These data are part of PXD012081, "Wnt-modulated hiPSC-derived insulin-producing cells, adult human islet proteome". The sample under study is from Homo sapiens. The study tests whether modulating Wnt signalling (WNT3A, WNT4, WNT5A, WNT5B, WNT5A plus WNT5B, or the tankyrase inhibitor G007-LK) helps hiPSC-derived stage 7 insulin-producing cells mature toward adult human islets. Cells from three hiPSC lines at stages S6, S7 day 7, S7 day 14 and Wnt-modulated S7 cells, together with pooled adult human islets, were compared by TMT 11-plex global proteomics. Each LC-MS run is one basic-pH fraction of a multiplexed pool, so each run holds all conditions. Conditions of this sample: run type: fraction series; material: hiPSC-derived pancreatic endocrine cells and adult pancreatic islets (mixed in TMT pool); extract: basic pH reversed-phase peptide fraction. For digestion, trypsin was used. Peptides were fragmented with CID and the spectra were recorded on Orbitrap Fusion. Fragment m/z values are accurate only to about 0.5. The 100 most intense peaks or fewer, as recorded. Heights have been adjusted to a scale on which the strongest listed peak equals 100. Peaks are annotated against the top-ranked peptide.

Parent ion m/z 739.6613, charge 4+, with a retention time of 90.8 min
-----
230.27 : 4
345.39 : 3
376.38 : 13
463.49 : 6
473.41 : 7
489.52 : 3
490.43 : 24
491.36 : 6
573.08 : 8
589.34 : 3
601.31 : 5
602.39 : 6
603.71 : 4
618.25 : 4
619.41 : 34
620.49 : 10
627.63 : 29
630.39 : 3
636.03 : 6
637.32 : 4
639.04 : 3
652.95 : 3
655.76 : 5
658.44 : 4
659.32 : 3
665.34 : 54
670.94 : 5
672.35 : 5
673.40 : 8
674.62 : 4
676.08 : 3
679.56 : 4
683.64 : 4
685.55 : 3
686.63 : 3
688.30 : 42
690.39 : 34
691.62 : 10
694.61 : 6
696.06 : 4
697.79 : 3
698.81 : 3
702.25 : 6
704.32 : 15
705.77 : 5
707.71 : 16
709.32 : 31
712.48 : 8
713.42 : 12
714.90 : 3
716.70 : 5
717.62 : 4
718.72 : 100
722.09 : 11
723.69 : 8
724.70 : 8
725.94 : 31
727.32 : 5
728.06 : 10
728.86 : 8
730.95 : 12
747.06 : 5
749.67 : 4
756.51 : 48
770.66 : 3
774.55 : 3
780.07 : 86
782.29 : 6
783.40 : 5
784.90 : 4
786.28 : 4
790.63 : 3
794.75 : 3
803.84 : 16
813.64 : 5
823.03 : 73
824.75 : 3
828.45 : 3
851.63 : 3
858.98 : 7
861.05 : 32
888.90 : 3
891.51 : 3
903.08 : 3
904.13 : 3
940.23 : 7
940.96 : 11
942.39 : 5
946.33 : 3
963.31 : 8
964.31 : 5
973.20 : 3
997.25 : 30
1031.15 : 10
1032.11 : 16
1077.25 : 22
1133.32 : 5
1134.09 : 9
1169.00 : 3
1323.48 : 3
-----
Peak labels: y1 at 376.38, y2 at 490.43, y2 13C at 491.36, y3-NH3 at 602.39, y3 at 619.41, b10+++ at 627.63, b11+++ at 665.34, y4-NH3 at 673.40, b2 at 686.63, y4 at 690.39, b12+++ at 718.72, b13+++ at 756.51, b14+++ at 780.07, b8++ at 794.75, b15+++ at 823.03, b16+++ at 861.05, b10++ at 940.96, b11++ at 997.25, b12++ at 1077.25, b13++ at 1134.09
What it could be:
1. [TMT6plex]-K[TMT6plex]VDK[TMT6plex]NDEAEYIC[Carbamidomethyl]IAENK[TMT6plex]: 99%
Theoretical neutral mass: 2954.6194 Da; Precursor mass error: -1.1 ppm; Explained intensity: 54%; Bond coverage: 9 of 16; From protein: Neural cell adhesion molecule 1 (NCAM1, P13591); Neutral mass: 2954.616 Da; Residues whose order the peaks leave open: K1-V2, D3-A8, E9-Y10